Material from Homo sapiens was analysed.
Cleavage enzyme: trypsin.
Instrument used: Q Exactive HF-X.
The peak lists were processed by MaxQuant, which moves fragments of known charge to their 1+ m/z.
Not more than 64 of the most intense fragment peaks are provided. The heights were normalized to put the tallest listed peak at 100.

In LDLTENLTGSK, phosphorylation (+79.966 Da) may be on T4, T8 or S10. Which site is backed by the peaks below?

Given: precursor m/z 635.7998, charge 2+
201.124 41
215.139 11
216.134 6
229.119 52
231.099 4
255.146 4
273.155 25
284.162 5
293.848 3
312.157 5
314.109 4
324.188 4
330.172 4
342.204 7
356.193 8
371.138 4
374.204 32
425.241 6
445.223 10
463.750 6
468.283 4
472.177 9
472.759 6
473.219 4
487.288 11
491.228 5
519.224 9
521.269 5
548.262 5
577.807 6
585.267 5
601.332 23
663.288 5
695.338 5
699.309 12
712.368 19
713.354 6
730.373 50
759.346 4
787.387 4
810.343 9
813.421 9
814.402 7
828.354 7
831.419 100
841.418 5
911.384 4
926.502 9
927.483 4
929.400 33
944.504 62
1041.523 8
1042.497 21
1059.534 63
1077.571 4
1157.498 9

Putting the modification on S10 matches y2 at 314.109 and y3 at 371.138; putting it on T8 does not. Putting the modification on S10 matches y4 at 472.177, y6 at 699.309 and y7 at 828.354; putting it on T4 does not. Site = S10; peptide = LDLTENLTGS[+79.9663]K.

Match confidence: 98%
Ions assigned: a2 = 201.12, internal LT = 215.14, y2-H3PO4 = 216.13, b2 = 229.12, internal TE = 231.10, y3-H3PO4 = 273.16, y2 = 314.11, b3 = 342.20, y3 = 371.14, y4-H3PO4 = 374.20, b4-H2O = 425.24, y4 = 472.18, y9-H3PO4++ = 472.76, y5-H3PO4 = 487.29, y5 = 585.27, y6-H3PO4 = 601.33, y6 = 699.31, y7-H3PO4 = 730.37, y7-H2O = 810.34, y7 = 828.35, y8-H3PO4 = 831.42, y8-H2O = 911.38, y8 = 929.40, y9-H3PO4 = 944.50, y10-H3PO4 = 1059.53